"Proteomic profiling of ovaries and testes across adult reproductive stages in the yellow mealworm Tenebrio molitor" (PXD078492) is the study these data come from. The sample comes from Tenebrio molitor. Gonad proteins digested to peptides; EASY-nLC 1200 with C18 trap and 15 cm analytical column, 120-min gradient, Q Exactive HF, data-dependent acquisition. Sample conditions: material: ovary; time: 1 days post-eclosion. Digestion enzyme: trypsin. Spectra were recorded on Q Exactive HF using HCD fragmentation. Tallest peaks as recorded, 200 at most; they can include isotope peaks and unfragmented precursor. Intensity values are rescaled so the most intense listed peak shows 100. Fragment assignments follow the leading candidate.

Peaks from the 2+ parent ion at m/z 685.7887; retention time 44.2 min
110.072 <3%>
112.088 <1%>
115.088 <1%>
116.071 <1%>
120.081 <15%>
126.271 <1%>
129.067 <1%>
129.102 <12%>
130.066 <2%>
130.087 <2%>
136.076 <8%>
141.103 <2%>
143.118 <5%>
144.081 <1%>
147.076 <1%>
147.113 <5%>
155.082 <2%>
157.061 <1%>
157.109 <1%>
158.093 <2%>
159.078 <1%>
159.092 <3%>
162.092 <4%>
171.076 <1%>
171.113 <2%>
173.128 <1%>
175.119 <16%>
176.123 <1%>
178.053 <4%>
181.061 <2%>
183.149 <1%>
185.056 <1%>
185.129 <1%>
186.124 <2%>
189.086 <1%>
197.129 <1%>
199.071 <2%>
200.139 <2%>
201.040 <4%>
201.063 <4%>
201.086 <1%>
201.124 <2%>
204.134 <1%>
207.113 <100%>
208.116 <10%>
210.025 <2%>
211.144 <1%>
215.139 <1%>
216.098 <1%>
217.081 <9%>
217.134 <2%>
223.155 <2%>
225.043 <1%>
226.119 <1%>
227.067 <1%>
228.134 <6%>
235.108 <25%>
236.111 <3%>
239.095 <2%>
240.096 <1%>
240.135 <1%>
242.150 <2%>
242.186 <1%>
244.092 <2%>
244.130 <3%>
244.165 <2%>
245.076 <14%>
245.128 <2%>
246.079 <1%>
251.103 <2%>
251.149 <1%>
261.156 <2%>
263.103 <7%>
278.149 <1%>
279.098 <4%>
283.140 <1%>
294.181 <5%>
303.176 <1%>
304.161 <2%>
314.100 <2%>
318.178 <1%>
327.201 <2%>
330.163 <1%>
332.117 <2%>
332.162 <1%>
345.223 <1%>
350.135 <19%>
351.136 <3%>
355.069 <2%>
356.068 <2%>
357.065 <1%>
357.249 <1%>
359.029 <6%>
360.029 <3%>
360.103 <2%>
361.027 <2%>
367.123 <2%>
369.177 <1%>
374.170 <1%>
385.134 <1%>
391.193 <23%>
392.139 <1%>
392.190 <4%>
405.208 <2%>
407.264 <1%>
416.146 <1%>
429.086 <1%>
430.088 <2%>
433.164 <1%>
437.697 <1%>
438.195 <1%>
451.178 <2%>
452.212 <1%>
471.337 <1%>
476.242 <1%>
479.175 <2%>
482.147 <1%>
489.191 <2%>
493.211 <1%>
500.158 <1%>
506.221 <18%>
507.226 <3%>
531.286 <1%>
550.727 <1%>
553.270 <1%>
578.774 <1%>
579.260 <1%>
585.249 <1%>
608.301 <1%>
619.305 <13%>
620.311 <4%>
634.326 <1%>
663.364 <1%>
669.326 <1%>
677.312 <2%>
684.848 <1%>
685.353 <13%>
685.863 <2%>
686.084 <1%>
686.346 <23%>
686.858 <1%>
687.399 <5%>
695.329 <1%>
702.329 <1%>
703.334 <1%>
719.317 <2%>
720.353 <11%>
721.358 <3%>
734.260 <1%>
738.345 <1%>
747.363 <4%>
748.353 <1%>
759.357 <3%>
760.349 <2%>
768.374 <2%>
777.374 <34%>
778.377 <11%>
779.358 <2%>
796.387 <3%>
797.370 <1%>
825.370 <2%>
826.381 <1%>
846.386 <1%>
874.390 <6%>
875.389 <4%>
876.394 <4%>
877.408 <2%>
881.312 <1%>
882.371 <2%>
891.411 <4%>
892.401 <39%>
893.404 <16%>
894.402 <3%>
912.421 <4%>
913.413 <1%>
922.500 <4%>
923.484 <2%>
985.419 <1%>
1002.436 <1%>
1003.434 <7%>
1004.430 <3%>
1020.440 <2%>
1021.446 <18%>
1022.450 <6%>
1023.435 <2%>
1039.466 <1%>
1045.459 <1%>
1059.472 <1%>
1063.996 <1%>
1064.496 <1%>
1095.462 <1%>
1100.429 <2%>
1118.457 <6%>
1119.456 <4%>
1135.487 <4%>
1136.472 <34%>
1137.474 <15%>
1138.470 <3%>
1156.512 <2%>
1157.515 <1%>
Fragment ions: [(112.088, "immonium R-NH3"), (120.081, "immonium F"), (157.109, "y1-H2O"), (158.093, "y1-NH3"), (159.078, "int(GT)"), (175.119, "y1"), (176.123, "y1 isotope"), (189.086, "int(SE-CO)"), (197.129, "int(TI-H2O)"), (199.071, "int(SE-H2O)"), (207.113, "a2"), (208.116, "a2 isotope"), (215.139, "int(TI)"), (217.081, "int(SE)"), (227.067, "int(DE-H2O)"), (235.108, "b2"), (236.111, "b2 isotope"), (245.076, "int(DE)"), (246.079, "int(DE) isotope"), (263.103, "int(FD)"), (304.161, "y2"), (350.135, "b3"), (351.136, "b3 isotope"), (360.103, "int(DEN[+0.9840])"), (374.170, "y3-NH3"), (391.193, "y3"), (437.697, "y8-H2O^2+"), (438.195, "y8-H2O^2+ isotope"), (479.175, "b4"), (489.191, "y4-NH3"), (506.221, "y4"), (507.226, "y4 isotope"), (619.305, "y5"), (620.311, "y5 isotope"), (720.353, "y6"), (721.358, "y6 isotope"), (734.260, "b7-H2O"), (759.357, "y7-H2O"), (760.349, "y7-NH3"), (777.374, "y7"), (778.377, "y7 isotope"), (874.390, "y8-H2O"), (875.389, "y8-H2O isotope"), (876.394, "y8-H2O 2nd isotope"), (892.401, "y8"), (893.404, "y8 isotope"), (894.402, "y8 2nd isotope"), (1003.434, "y9-H2O"), (1004.430, "y9-H2O isotope"), (1021.446, "y9"), (1022.450, "y9 isotope"), (1118.457, "y10-H2O"), (1119.456, "y10-H2O isotope"), (1136.472, "y10"), (1137.474, "y10 isotope"), (1138.470, "y10 2nd isotope")]
Top candidate: SFDEN[+0.9840]GTIDSER
Certainty: very strong
Molecular formula: C55H83N15O26 | Calculated mass: 1369.5634 Da | Error: -0.4 ppm | Explained intensity: 63% | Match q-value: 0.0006 | Source protein: EF-hand domain-containing protein (GEV33_003189, A0A8J6HQ82) | Order not shown by the fragments: S1-F2